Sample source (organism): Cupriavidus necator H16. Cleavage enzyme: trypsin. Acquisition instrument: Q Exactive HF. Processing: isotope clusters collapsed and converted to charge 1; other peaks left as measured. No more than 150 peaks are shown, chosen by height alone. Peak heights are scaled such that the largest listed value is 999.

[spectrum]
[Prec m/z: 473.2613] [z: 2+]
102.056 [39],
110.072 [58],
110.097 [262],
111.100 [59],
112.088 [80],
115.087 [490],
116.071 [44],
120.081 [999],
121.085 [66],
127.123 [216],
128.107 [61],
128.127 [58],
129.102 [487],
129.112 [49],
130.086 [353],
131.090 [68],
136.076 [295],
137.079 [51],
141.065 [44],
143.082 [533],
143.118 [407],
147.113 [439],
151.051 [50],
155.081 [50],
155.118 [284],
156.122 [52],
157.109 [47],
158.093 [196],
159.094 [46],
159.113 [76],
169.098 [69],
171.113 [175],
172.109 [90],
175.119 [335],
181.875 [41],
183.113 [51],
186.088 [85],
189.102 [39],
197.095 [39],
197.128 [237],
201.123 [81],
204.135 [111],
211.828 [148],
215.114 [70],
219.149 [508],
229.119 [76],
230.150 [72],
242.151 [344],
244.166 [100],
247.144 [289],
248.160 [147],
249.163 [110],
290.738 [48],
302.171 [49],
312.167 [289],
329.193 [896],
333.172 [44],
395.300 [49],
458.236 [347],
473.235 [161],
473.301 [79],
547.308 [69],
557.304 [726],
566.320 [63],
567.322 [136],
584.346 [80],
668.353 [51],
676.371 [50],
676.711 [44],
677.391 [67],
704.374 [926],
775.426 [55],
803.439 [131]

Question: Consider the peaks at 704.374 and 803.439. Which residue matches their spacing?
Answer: Between the peaks lies a gap of 99.065, matching valine (V), for which the residue mass is 99.068.

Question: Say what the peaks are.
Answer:
175.119 → y1
329.193 → y3
458.236 → y4
557.304 → y5
704.374 → y6
803.439 → y7
143.082 → b2
242.151 → b3
157.109 → y1-H2O
158.093 → y1-NH3
215.114 → y2-NH3
312.167 → y3-NH3
115.087 → a2
143.118 → int AV-CO
155.081 → int PG
171.113 → int AV
201.123 → int VE-CO
219.149 → int VF-CO
229.119 → int VE
247.144 → int VF
102.056 → immonium E
112.088 → immonium R-NH3
120.081 → immonium F
129.112 → immonium R
121.085 → immonium F M+1
159.094 → y1-NH3 M+1

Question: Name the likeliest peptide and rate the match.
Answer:
1. AAVFVEPGR, almost certain, 99%

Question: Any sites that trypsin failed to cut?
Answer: None were missed.

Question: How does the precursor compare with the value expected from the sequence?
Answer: Computed m/z 473.2613, giving +0.1 ppm error.

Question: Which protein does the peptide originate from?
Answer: Alcohol dehydrogenase (adh, Q0KDL6), residues 7 to 15.